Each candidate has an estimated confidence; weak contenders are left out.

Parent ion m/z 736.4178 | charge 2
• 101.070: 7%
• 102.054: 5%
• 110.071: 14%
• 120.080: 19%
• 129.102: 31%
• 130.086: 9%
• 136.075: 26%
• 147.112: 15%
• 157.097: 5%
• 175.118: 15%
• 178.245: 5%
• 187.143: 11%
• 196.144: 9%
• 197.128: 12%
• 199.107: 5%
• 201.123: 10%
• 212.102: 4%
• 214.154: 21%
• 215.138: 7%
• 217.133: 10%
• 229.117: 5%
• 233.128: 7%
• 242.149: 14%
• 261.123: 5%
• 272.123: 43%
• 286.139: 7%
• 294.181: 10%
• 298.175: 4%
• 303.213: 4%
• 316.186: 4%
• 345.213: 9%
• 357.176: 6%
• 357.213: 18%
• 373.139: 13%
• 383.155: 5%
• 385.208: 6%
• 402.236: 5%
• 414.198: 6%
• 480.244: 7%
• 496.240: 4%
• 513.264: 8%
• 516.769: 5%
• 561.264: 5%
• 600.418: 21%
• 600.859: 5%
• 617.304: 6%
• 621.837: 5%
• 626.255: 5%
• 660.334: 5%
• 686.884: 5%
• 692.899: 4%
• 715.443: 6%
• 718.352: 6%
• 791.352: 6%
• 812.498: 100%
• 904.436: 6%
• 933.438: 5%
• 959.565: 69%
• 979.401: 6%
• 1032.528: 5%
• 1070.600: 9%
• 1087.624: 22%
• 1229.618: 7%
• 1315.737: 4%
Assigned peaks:
812.498	y7
959.565	y8
272.123	b3
129.102	a2
1087.624	y9
214.154	internal-LQ-CO
600.418	y5
120.080	F immonium
357.213	a4
175.118	y1
242.149	internal-LQ
201.123	internal-DL-CO
1070.600	y9-NH3
513.264	b5
101.070	Q immonium
286.139	internal-GDL
357.176	internal-DLQ
385.208	b4
715.443	y6
414.198	internal-GDLQ
157.097	b2
660.334	b6
229.117	internal-DL
600.859	y10^2+
686.884	y12^2+
496.240	b5-NH3
1315.737	y11
303.213	y2
Rank 1: VGDLQFPDALLKR
ID confidence: 99%
Next best: none
Theoretical neutral mass: 1470.8195 Da
Cleavages seen: 10 of 12
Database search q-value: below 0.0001
Stretches of unproven order: A9-L11

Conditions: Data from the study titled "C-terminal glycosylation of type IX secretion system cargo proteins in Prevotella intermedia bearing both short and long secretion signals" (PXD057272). The sample was obtained from Prevotella intermedia ATCC 25611 = DSM 20706. Sample details: strain: ATCC 25611; medium: brain-heart infusion and tryptic soy broth with hemin, vitamin K and cysteine; time: 24 h growth. Proteins were proteolysed with trypsin. MS/MS acquired on Orbitrap Fusion Lumos.